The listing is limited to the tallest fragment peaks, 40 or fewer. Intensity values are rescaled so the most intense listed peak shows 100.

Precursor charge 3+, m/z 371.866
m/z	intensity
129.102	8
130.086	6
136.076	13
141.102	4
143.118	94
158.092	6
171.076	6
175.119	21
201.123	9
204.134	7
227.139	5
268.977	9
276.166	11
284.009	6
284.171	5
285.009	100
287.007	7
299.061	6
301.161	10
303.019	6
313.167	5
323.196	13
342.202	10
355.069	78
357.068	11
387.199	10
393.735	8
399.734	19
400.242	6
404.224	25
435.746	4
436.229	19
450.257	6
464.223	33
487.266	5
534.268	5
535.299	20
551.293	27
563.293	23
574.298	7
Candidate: (cam)-RSYVFQTR [65%] / anything else [35%]
Matched peaks: {"imm. Y": 136.076, "y1-NH3": 158.092, "y1": 175.119, "y2": 276.166, "b2": 301.161, "y3-NH3": 387.199, "y3": 404.224, "a3": 436.229, "b3": 464.223, "y4-NH3": 534.268, "a4": 535.299, "y4": 551.293, "b4": 563.293}

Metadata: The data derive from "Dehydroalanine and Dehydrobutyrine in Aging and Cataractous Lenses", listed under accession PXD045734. The origin of the sample is Homo sapiens. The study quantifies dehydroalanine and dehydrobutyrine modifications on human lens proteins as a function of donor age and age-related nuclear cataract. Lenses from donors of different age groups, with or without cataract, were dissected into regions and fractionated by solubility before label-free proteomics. The sample: material: lens fiber cells; extract: urea-insoluble fraction; lens region: inner nucleus. The peptides result from digestion with trypsin. For these measurements the instrument was Q Exactive and fragmentation was done by HCD.